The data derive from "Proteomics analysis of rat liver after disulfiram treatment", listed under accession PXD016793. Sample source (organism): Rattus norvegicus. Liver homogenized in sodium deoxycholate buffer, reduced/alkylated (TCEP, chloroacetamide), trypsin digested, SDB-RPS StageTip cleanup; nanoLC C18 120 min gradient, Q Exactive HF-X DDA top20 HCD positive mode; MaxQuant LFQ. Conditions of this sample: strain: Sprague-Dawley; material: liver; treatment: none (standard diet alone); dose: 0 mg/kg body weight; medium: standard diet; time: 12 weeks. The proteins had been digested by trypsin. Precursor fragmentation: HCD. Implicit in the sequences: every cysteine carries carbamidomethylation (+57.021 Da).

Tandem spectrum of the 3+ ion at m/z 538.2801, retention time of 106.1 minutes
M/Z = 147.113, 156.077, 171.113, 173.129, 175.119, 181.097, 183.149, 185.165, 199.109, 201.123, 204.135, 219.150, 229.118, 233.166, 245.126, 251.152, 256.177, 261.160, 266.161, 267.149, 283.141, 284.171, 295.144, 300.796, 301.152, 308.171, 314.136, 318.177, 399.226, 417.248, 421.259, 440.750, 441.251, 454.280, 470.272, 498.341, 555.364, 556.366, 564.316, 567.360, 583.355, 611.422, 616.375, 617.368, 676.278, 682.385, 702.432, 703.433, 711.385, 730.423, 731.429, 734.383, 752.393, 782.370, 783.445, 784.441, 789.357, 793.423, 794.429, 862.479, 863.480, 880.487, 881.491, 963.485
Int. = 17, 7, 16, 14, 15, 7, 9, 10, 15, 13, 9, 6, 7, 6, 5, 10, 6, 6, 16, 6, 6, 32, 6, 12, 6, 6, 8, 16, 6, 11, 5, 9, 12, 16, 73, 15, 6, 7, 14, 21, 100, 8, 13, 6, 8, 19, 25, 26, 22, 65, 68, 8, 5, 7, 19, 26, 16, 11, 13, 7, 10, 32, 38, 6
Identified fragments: y1+ = 147.113, y2+ = 204.135, y3+ = 318.177, y4+ = 417.248, y5+ = 564.316, y6+ = 711.385, b6+ = 676.278, b7+ = 789.357, y3-NH3+ = 301.152, b2-NH3+ = 199.109
Rank 1: SKESDELIFFVNGK (confidence 90%)
Modified residues: none
Intensity explained: 13%
Source protein: Aldehyde oxidase 3 (Aox3, Q5QE80)
Location: 4-17
Precursor neutral mass: 1611.818 Da
Likely co-fragmented peptide: VRVDLFPTDIGLHK [z=3] - b2+ = 256.177, y2+ = 284.171, y4+ = 454.280, b4+ = 470.272, y5+ = 567.360, b5+ = 583.355, y6+ = 682.385, b6+ = 730.423, y8+ = 880.487